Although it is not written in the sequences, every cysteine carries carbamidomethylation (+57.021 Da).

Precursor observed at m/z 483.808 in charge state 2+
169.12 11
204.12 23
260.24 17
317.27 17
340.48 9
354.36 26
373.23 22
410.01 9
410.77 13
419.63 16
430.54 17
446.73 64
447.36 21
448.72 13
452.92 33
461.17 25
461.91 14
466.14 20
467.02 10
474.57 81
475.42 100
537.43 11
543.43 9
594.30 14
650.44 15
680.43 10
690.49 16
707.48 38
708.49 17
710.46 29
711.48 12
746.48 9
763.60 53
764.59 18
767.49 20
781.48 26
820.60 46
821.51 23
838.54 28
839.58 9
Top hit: unknown

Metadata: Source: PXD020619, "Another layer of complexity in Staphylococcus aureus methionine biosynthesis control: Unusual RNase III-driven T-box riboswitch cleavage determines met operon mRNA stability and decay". Taxonomy: Staphylococcus aureus subsp. aureus str. Newman. Experimental condition: strain: Newman; material: cells; medium: chemically defined medium without methionine; treatment: methionine addition after methionine deprivation; dose: 10 mM methionine; time: 240 min after methionine addition; method: Orbitrap Elite, label-free. Digestion of the proteins employed trypsin. The technique used to fragment the peptides was CID. Fragment masses are of low resolution, good to about 0.5 m/z.